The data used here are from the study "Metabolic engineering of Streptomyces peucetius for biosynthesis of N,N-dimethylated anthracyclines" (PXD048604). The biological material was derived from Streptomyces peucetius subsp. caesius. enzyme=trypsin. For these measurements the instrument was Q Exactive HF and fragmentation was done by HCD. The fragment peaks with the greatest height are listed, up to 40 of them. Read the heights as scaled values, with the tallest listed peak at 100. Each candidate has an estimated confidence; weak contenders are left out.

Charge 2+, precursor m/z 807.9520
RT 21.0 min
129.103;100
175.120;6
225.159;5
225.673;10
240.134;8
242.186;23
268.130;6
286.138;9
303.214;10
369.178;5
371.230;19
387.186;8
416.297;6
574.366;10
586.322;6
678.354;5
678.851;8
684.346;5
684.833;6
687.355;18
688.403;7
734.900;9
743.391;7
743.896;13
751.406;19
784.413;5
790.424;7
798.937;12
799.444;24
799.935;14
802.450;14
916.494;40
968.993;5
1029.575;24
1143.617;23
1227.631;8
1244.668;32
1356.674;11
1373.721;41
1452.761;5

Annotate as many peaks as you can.
* 129.103 = y1-H2O
* 225.159 = b2-NH3
* 242.186 = b2
* 303.214 = y2
* 371.230 = b3
* 416.297 = y3
* 574.366 = y5
* 586.322 = b5
* 678.354 = y12-H2O²⁺
* 678.851 = y12-NH3²⁺
* 687.355 = y12²⁺
* 688.403 = y6
* 734.900 = b13²⁺
* 751.406 = y13²⁺
* 798.937 = prec-H2O²⁺
* 799.444 = prec-NH3²⁺
* 802.450 = y7
* 916.494 = y8
* 1029.575 = y9
* 1143.617 = y10
* 1227.631 = y11-NH3
* 1244.668 = y11
* 1356.674 = y12-NH3
* 1373.721 = y12

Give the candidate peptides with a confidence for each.
LKETNLNNNSALRK
Confidence: 99%

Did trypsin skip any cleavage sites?
2 in total, after K2 and R13.

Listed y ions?
y2, y3, y5, y6, y7, y8, y9, y10, y11, y12 and y13.